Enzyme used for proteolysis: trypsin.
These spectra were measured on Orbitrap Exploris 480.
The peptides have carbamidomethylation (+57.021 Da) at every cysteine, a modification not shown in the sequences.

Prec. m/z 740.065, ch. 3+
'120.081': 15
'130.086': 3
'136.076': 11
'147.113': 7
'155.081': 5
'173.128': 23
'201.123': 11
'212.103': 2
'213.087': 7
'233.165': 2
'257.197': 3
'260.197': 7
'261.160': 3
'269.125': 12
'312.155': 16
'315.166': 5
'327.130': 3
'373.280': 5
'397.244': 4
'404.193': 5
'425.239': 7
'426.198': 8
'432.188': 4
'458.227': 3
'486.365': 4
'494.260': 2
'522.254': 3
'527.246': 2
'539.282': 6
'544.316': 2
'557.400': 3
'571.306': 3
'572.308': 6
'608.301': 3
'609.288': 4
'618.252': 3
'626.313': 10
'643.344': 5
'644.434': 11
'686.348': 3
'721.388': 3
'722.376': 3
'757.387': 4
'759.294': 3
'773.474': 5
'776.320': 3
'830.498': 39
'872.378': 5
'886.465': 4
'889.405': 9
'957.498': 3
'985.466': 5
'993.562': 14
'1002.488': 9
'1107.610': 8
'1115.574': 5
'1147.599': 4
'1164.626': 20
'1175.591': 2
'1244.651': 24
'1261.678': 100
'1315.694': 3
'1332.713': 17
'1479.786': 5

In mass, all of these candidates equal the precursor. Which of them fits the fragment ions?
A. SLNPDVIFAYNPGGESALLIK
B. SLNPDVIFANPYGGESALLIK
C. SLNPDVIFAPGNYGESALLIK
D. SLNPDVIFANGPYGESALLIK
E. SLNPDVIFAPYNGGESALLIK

(C)
In terms of matched b and y ions, the counts are 17 for A, 17 for B, 20 for C, 18 for D and 18 for E.

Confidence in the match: 99%
Labelled peaks: 147.113 = y1 +K; 260.197 = y2 +I; 373.280 = y3 +L; 486.365 = y4 +L; 557.400 = y5 +A; 644.434 = y6 +S; 773.474 = y7 +E; 830.498 = y8 +G; 993.562 = y9 +Y; 1107.610 = y10 +N; 1164.626 = y11 +G; 1261.678 = y12 +P; 1332.713 = y13 +A; 1479.786 = y14 +F; 201.123 = b2 +SL; 315.166 = b3 +N; 527.246 = b5 +PD; 626.313 = b6 +V; 886.465 = b8 +IF; 957.498 = b9 +A; 130.086 = y1-NH3; 1147.599 = y11-NH3; 1244.651 = y12-NH3; 1315.694 = y13-NH3; 608.301 = b6-H2O; 609.288 = b6-NH3; 721.388 = b7-H2O; 722.376 = b7-NH3; 173.128 = a2; 155.081 = internal PG; 212.103 = internal NP; 213.087 = internal PD; 233.165 = internal IF-CO; 261.160 = internal IF; 269.125 = internal PGN; 312.155 = internal PDV; 327.130 = internal NPD; 425.239 = internal PDVI; 426.198 = internal NPDV; 432.188 = internal PGNY; 572.308 = internal PDVIF; 618.252 = internal PGNYGE; 643.344 = internal PDVIFA; 120.081 = imm F; 136.076 = imm Y